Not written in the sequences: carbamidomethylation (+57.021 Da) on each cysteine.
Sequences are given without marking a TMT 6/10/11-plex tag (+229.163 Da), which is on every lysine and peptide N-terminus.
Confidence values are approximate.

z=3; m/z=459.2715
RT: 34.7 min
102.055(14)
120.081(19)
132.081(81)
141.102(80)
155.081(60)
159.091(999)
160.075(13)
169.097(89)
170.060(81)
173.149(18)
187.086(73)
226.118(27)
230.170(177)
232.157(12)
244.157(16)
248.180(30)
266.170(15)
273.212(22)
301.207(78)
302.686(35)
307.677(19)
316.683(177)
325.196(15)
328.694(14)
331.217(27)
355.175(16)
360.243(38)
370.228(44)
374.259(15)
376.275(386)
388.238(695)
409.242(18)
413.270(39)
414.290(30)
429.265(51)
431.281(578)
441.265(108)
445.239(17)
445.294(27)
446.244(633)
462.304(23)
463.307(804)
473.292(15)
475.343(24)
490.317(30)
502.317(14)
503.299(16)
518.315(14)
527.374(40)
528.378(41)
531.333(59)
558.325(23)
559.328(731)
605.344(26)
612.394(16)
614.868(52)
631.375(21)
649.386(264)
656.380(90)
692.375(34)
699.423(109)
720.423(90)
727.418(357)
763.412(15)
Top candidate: TDIPAWSK
Assignment confidence: almost certain
Not ruled out: none
Modifications: only the fixed ones
Theoretical neutral mass: 1374.7913 Da
Error: +1.0 ppm
Bond coverage: 7 of 7
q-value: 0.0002
From protein: Sulfurtransferase TusA family protein (DQK91_16360, A0A6P1ZDI1)
Protein positions: 53-60
Protein's organism: Oceanidesulfovibrio marinus
Measured neutral mass: 1374.793 Da
Order not shown by the fragments: none
Ions assigned:
159.091 → immonium W
463.307 → y2
559.328 → b3
446.244 → b2
376.275 → y1
727.418 → b5
649.386 → y3
316.683 → y3-NH3²⁺
230.170 → intact tag
699.423 → a5
656.380 → b4
720.423 → y4
169.097 → int. PA
141.102 → int. PA-CO
531.333 → a3
331.217 → b1
445.294 → y2-H2O
631.375 → y3-H2O
409.242 → y5²⁺
355.175 → int. PAW
325.196 → y3²⁺
232.157 → y2²⁺

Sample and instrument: The specimen is from Oceanidesulfovibrio marinus. Sample details: run type: fraction series; strain: CS1; material: cells. Protease: trypsin. The peptide ions were fragmented by HCD; the mass spectrometer was Q Exactive Plus.